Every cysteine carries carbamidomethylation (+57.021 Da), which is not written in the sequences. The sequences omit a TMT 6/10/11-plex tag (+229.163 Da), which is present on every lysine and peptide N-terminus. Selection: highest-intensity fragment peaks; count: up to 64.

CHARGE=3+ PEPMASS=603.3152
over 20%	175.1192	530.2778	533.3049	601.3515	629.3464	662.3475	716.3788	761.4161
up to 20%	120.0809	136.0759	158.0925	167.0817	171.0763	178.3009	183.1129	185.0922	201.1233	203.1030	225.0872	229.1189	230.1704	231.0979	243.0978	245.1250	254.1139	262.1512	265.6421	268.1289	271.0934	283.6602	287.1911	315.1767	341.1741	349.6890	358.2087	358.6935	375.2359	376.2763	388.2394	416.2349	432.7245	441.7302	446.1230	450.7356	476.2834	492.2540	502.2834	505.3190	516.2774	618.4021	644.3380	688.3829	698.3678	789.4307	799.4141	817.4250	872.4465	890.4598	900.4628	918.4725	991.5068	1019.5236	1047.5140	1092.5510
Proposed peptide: GENVSTTEVEGTLSR [99%]
Modified residues: only the fixed ones; Precursor mass error: +4.2 ppm; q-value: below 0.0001; Source protein: Long-chain fatty acid transport protein 4 (Slc27a4, Q91VE0); Protein positions: 513-527; Species: Mus musculus; Measured neutral mass: 1806.924 Da; Order taken from the database: none
Ion assignments: 158.09 [y1-NH3+]; 175.12 [y1+]; 183.11 [int LS-H2O]; 185.09 [int TT-H2O]; 201.12 [int LS]; 203.10 [int TT]; 229.12 [int EV]; 230.17 [intact tag]; 231.10 [int TE]; 245.13 [y2-NH3+]; 262.15 [y2+]; 287.19 [b1+]; 358.21 [y3-NH3+]; 375.24 [y3+]; 388.24 [a2+]; 416.23 [b2+]; 476.28 [y4+]; 502.28 [a3+]; 516.28 [y5-NH3+]; 530.28 [b3+]; 533.30 [y5+]; 601.35 [a4+]; 629.35 [b4+]; 644.34 [y6-H2O+]; 662.35 [y6+]; 688.38 [a5+]; 698.37 [b5-H2O+]; 716.38 [b5+]; 761.42 [y7+]; 789.43 [a6+]; 799.41 [b6-H2O+]; 817.43 [b6+]; 872.45 [y8-H2O+]; 890.46 [y8+]; 900.46 [b7-H2O+]; 918.47 [b7+]; 991.51 [y9+]; 1019.52 [a8+]; 1047.51 [b8+]; 1092.55 [y10+]

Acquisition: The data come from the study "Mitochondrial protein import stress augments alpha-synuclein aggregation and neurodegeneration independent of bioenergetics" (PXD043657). This one is from Mus musculus. Experimental condition: material: spinal cord, Triton X-100 insoluble fraction; extract: 0.5% Triton X-100 insoluble fraction. Digested with trypsin. Measured on Orbitrap Fusion Lumos.